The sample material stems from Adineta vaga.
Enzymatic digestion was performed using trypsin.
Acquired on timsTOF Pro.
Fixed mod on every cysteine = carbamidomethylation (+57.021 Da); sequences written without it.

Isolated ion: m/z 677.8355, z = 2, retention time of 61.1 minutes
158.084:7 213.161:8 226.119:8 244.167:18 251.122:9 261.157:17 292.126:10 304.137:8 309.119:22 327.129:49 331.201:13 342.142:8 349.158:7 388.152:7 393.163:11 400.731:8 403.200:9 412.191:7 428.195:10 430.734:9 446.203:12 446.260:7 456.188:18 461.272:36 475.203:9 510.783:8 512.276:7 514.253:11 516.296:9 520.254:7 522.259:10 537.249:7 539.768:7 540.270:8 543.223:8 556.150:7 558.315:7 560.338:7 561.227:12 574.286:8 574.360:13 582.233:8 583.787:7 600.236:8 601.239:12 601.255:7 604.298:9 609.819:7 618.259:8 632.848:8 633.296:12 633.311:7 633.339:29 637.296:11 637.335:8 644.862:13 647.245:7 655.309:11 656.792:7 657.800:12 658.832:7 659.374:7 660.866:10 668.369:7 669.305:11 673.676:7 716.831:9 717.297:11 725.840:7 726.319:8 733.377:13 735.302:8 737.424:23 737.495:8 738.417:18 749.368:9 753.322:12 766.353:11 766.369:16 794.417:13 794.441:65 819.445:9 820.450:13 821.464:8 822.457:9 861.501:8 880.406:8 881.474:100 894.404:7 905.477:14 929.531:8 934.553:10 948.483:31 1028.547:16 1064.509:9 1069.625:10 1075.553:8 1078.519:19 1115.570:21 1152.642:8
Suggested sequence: [Gln->pyro-Glu]-QQSFSGYLTVNK
Posterior probability: 99%
Formula: C61H91N15O20
Theoretical neutral mass: 1353.6565 Da
Cleavages seen: 8 of 11
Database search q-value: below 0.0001
Neutral mass: 1353.656 Da
Annotated peaks: 261.16 [y2] | 309.12 [b3-H2O] | 327.13 [b3] | 456.19 [b4-H2O] | 461.27 [y4] | 543.22 [b5-H2O] | 561.23 [b5] | 574.36 [y5] | 600.24 [b6-H2O] | 618.26 [b6] | 737.42 [y6] | 794.44 [y7] | 881.47 [y8] | 894.40 [b8] | 1028.55 [y9] | 1115.57 [y10]